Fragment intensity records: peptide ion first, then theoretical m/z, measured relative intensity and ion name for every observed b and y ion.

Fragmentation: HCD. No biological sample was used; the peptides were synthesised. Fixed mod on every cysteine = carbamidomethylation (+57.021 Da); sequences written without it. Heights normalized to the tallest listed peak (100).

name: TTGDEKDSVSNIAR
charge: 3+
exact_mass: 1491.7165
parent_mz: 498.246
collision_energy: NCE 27
mz_array: [203.103,246.156,280.661,359.240,375.151,473.283,495.272,559.794,560.315,617.307,645.818,659.383,696.342,746.416,834.348,861.442,933.416,989.537]
intensity_array: [23.0,9.0,3.0,7.0,1.0,12.0,7.0,16.0,46.0,6.0,100.0,4.0,26.0,7.0,5.0,11.0,2.0,1.0]
ion: ["b2","y2","y5^2","y3","b4","y4","y9^2","y10^2","y5","y11^2","y12^2","y6","y13^2","y7","b8","y8","b9","y9"]

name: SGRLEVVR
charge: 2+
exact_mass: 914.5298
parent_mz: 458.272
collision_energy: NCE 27
mz_array: [145.061,175.119,274.187,301.162,321.682,373.256,386.245,414.246,414.756,502.298,543.289,615.382,642.357,741.425]
intensity_array: [10.0,100.0,10.0,20.0,3.0,31.0,10.0,3.0,4.0,29.0,38.0,51.0,55.0,87.0]
ion: ["b2","y1","y2","b3","b6^2","y3","y6^2","b4","y7^2","y4","b5","y5","b6","b7"]

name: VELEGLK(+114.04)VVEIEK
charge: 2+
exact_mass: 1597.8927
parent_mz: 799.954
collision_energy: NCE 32
mz_array: [147.113,229.118,276.155,342.202,389.239,471.245,479.782,518.282,528.266,536.324,564.835,617.350,629.356,641.350,685.898,716.419,750.419,883.488,958.557,982.557,1071.641,1081.625,1128.662,1210.668,1257.705,1323.752,1370.789,1499.832]
intensity_array: [15.0,100.0,22.0,27.0,17.0,9.0,6.0,29.0,5.0,6.0,11.0,33.0,8.0,9.0,15.0,39.0,4.0,5.0,41.0,15.0,11.0,2.0,59.0,3.0,26.0,1.0,15.0,1.0]
ion: ["y1","b2","y2","b3","y3","b4","y7^2","y4","b5","y8^2","y9^2","y5","y10^2","b6","y11^2","y6","y12^2","b7","y7","b8","y8","b9","y9","b10","y10","b11","y11","y12"]

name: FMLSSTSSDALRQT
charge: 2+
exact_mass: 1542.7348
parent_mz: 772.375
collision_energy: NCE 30
mz_array: [120.066,248.124,279.116,392.200,404.225,479.232,517.309,533.262,566.264,588.346,633.320,703.373,790.405,877.437,978.485,1065.517,1152.549,1265.633,1296.625,1396.674]
intensity_array: [1.0,3.0,100.0,18.0,14.0,9.0,8.0,1.0,1.0,21.0,4.0,11.0,23.0,41.0,35.0,45.0,82.0,49.0,4.0,2.0]
ion: ["y1","y2","b2","b3","y3","b4","y4","y10^2","b5","y5","y12^2","y6","y7","y8","y9","y10","y11","y12","b12","y13"]

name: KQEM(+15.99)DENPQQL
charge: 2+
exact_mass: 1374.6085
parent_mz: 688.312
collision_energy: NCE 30
mz_array: [132.102,257.161,260.160,386.203,388.219,389.158,446.179,485.272,494.706,533.239,558.735,599.315,622.764,648.266,777.308,891.351,988.404,1116.463]
intensity_array: [2.0,2.0,30.0,4.0,2.0,1.0,5.0,35.0,18.0,4.0,14.0,4.0,28.0,7.0,13.0,100.0,5.0,31.0]
ion: ["y1","b2","y2","b3","y3","b6^2","b7^2","y4","b8^2","b4","b9^2","y5","b10^2","b5","b6","b7","b8","b9"]

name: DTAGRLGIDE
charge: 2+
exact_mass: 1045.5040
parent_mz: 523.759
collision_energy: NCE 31
mz_array: [148.060,217.082,263.087,336.177,392.719,415.722,450.233,466.246,501.242,546.277,614.326,671.347,702.378,759.400,784.431,830.437,899.458]
intensity_array: [39.0,38.0,63.0,1.0,2.0,4.0,1.0,2.0,10.0,3.0,6.0,12.0,4.0,50.0,40.0,100.0,23.0]
ion: ["y1","b2","y2","b7^2","b8^2","y8^2","b9^2","y9^2","b5","y5","b6","b7","y6","y7","b8","y8","b9"]

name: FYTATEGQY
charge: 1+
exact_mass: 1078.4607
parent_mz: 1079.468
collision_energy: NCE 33
mz_array: [182.081,310.140,311.139,367.161,412.187,483.224,496.204,584.271,597.251,668.289,713.314,769.336]
intensity_array: [9.6,15.7,100.0,54.2,72.3,14.5,12.0,16.9,10.8,7.2,8.4,7.2]
ion: ["y1","y2","b2","y3","b3","b4","y4","b5","y5","y6","b6","y7"]

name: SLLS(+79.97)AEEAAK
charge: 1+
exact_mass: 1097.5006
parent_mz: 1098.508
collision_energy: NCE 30
mz_array: [418.230,547.272,618.309,681.286,785.308,810.328,881.365,952.402]
intensity_array: [87.0,55.0,100.0,15.0,36.0,28.0,36.0,27.0]
ion: ["y4","y5","y6","b6","y7","b7","b8","b9"]

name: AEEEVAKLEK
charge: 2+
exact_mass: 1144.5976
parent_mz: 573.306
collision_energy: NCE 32
mz_array: [147.113,201.087,276.155,330.130,344.224,389.239,408.745,459.172,473.266,517.334,537.787,558.241,588.372,629.278,687.440,757.373,816.483,870.457,945.525,999.499,1074.568]
intensity_array: [24.0,100.0,12.0,21.0,3.0,21.0,3.0,19.0,32.0,20.0,20.0,7.0,53.0,4.0,46.0,1.0,43.0,6.0,67.0,9.0,4.0]
ion: ["y1","b2","y2","b3","y6^2","y3","y7^2","b4","y8^2","y4","y9^2","b5","y5","b6","y6","b7","y7","b8","y8","b9","y9"]

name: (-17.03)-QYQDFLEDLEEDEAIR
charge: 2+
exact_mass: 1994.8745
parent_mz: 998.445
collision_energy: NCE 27
mz_array: [175.119,275.103,288.203,359.240,403.161,488.283,518.188,603.310,665.257,732.352,778.341,861.395,907.383,974.479,1022.410,1089.506,1218.548,1331.633,1478.701,1593.728]
intensity_array: [21.0,7.0,8.0,11.0,25.0,7.0,100.0,12.0,58.0,26.0,24.0,37.0,7.0,18.0,4.0,47.0,61.0,37.0,7.0,4.0]
ion: ["y1","b2","y2","y3","b3","y4","b4","y5","b5","y6","b6","y7","b7","y8","b8","y9","y10","y11","y12","y13"]

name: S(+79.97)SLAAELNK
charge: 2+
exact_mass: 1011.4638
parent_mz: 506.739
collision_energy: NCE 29
mz_array: [147.113,255.038,261.156,368.122,374.240,379.724,439.159,503.282,574.320,645.357,758.441,845.473]
intensity_array: [5.0,2.0,11.0,15.0,9.0,4.0,1.0,9.0,33.0,100.0,10.0,5.0]
ion: ["y1","b2","y2","b3","y3","y7^2","b4","y4","y5","y6","y7","y8"]

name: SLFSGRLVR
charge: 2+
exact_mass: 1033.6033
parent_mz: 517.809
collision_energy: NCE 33
mz_array: [175.119,201.123,274.187,300.701,344.217,348.192,387.271,417.751,435.224,474.293,600.394,648.346,687.426,761.430,834.494,860.499]
intensity_array: [100.0,56.2,4.7,3.1,4.7,10.9,10.9,25.0,3.1,12.5,4.7,10.9,10.9,14.1,15.6,37.5]
ion: ["y1","b2","y2","y5^2","y6^2","b3","y3","y7^2","b4","y8^2","y5","b6","y6","b7","y7","b8"]

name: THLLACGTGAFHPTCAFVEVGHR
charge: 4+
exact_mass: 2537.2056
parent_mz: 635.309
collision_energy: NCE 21
mz_array: [175.119,234.638,239.114,299.159,348.693,352.198,369.199,465.282,468.268,562.272,597.310,614.962,633.806,636.811,647.975,668.305,691.984,696.379,705.341,729.679,753.371,767.374,778.875,788.705,812.872,814.394,842.904,848.390,854.419,893.428,921.939,971.459,1035.980,1037.473]
intensity_array: [9.1,11.7,61.0,14.3,24.7,42.8,39.0,15.6,36.4,7.8,70.1,26.0,10.4,23.4,16.9,27.3,31.2,40.3,24.7,33.8,7.8,100.0,9.1,10.4,9.1,13.0,19.5,75.3,9.1,15.6,74.0,23.4,24.7,16.9]
ion: ["y1","y4^2","b2","y5^2","y6^2","b3","y3","b4","y4","y15^3","y5","y17^3","b12^2","y11^2","b18^3","y18^3","y19^3","y6","y12^2","y20^3","b7","y21^3","y13^2","b22^3","b15^2","y14^2","y15^2","b16^2","b8","y16^2","y17^2","b18^2","b19^2","y19^2"]